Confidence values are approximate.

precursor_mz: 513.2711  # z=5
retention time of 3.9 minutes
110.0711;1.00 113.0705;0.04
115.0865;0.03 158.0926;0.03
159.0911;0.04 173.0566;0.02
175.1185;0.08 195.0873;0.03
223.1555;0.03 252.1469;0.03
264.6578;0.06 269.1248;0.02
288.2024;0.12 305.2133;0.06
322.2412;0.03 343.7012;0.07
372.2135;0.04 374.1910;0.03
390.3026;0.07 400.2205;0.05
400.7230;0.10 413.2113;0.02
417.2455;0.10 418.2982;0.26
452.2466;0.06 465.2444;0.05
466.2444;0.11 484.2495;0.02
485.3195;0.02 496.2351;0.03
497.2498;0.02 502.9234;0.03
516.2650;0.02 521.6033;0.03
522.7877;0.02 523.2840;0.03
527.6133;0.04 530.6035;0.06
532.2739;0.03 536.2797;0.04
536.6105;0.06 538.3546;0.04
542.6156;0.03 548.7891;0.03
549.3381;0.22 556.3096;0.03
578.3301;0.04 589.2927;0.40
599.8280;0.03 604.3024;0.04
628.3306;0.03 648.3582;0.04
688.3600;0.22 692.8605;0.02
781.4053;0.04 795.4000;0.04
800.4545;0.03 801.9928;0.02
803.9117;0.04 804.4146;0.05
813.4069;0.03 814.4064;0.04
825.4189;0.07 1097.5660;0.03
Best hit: [TMTpro]-IMHGGMIHR[Deamidated]QGTLHVGDEIR [low]; else [TMTpro]-IMHGGMIHRQ[Deamidated]GTLHVGDEIR [very low]
Organism: Homo sapiens
Peak assignments, taking the likeliest candidate:
- 110.07: imm H
- 589.29: y5
- 418.30: b1
- 549.34: b2
- 688.36: y6
- 288.20: y2
- 466.24: b6++
- 417.25: y3
- 400.72: b5++
- 175.12: y1
- 825.42: y7
- 343.70: b3++
- 390.30: a1
- 305.21: intact tag
- 400.22: y3-NH3
- 804.41: b12-NH3++
- 604.30: y11-NH3++
- 803.91: b12-H2O++
- 372.21: b4++
- 158.09: y1-NH3
- 195.09: int HG
- 548.79: y10++
- 532.27: y4
- 522.79: b7++
- 173.06: int GD
- 413.21: y7++

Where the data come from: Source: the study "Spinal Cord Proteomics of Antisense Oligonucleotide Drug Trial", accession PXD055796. The origin of the sample is Homo sapiens. Sample conditions: run type: fraction series; material: spinal cord tissue; extract: high-pH reversed-phase peptide fraction; fraction: 86. Peptides were generated by digestion with trypsin. How were the spectra acquired? On Orbitrap Astral, using HCD.